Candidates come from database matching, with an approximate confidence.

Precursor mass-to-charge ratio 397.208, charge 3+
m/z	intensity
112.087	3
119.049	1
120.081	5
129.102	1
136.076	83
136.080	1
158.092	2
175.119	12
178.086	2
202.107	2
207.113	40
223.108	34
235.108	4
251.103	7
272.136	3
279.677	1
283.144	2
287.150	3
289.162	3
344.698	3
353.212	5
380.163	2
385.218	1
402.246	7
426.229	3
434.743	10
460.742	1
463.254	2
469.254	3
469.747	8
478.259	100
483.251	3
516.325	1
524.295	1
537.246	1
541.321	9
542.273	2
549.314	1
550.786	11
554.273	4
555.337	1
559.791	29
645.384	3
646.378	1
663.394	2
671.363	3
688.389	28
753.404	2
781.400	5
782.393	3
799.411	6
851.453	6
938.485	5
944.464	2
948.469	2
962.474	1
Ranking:
1) AYSYFRINR | secure, 99%
Chemical formula: C55H80N16O14 | Monoisotopic mass: 1188.6040 Da | Share of listed intensity explained: 88% | Bonds covered: 8 of 8 | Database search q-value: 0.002 | Source protein: Stabilin-2 (STAB2, Q8WWQ8) | Neutral mass: 1188.602 Da | Residues the ladder does not order: none
Peak annotations: 175.119 is y1+ +R; 289.162 is y2+ +N; 402.246 is y3+ +I; 279.677 is y4++ +R; 353.212 is y5++ +F; 434.743 is y6++ +Y; 478.259 is y7++ +S; 559.791 is y8++ +Y; 235.108 is b2+ +AY; 158.092 is y1-NH3+; 272.136 is y2-NH3+; 385.218 is y3-NH3+; 541.321 is y4-NH3+; 688.389 is y5-NH3+; 344.698 is y5-NH3++; 851.453 is y6-NH3+; 426.229 is y6-NH3++; 938.485 is y7-NH3+; 469.254 is y7-H2O++; 469.747 is y7-NH3++; 550.786 is y8-H2O++; 207.113 is a2+; 223.108 is int. YS-CO; 251.103 is int. YS; 554.273 is int. SYFR; 112.087 is immonium R-NH3; 120.081 is immonium F; 136.076 is immonium Y

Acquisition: Organism: Homo sapiens. Recorded for this sample: extract: HLA-I bound peptides (immunoprecipitation). The workflow contained no protease digestion step. For these measurements the instrument was Orbitrap Fusion Lumos and fragmentation was done by HCD.